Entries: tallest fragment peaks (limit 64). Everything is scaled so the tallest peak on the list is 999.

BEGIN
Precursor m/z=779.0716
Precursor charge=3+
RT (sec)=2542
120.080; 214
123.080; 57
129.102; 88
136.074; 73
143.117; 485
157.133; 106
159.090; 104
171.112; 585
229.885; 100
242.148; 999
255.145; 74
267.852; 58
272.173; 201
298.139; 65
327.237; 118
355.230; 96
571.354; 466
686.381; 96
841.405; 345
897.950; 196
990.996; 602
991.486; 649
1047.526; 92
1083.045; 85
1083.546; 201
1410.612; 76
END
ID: AVAIWISFEFERAEDSVLPR
Conf.: 90%
Modified residues: none
Elemental formula: C108H163N27O31
Error: -3.4 ppm
Matched intensity: 80%
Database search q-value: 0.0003
Protein: Signal peptidase I (VC_2462, Q9KPB1)
Location: 264-283
Taxon: Vibrio cholerae
Order not shown by the fragments: A1-V2, S7-E14, S16-L18, P19-R20
Identified fragments:
120.080: imm(F)
143.117: a2
159.090: imm(W)
171.112: b2
242.148: b3
255.145: y2-NH3
272.173: y2
327.237: a4
355.230: b4
571.354: y5
686.381: y6
841.405: y14++
897.950: y15++
990.996: y16++
1047.526: y17++
1083.045: y18++
1083.546: y18++ isotope

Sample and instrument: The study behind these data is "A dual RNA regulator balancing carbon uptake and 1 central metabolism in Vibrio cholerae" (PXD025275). Organism of origin: Vibrio cholerae O1 biovar El Tor str. N16961. Conditions of this sample: material: cell lysate immunoprecipitate; genotype: wild type with empty vector control; treatment: anti-FLAG pull-down; medium: LB; time: mid-log phase. The digesting enzyme was trypsin. The instrument in this experiment was Q Exactive Plus; ions were fragmented by HCD.